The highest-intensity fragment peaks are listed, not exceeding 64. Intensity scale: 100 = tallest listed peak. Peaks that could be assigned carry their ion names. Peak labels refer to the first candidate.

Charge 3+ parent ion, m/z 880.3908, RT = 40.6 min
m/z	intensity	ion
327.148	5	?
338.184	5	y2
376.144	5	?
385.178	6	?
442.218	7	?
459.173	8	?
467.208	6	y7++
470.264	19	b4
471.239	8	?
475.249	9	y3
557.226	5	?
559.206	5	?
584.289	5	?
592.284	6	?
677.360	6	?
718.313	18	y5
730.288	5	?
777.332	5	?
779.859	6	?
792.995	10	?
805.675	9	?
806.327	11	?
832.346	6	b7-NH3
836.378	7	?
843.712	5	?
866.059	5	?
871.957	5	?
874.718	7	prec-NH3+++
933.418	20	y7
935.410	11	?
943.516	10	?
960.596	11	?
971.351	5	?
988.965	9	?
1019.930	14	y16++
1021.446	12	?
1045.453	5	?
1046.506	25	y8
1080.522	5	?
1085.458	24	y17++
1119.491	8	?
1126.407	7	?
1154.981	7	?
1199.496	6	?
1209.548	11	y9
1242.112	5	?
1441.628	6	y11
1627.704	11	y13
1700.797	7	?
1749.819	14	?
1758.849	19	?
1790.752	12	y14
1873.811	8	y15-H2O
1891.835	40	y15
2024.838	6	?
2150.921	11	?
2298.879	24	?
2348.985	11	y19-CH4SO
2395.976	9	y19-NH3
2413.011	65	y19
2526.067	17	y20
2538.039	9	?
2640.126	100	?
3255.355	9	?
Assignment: ILNEMM(ox)TYADTMYINTNEHYR - 95%
Molecular formula: C113H171N29O38S3
Mass error: +0.1 ppm
Bond coverage: 14 of 20
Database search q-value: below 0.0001
Protein match: Xaa-Pro aminopeptidase (SAMN05444388_109128, A0A1M5S5B0)
Protein positions: 120-140
Residues the ladder does not order: N3-E4, A9-D10, T11-M12, N15-T16, N17-E18, Y20-R21

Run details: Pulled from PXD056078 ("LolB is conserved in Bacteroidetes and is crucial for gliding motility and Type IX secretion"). The biological source of the sample is Flavobacterium johnsoniae. Proteins were proteolysed with trypsin. The peptides were measured on timsTOF Pro.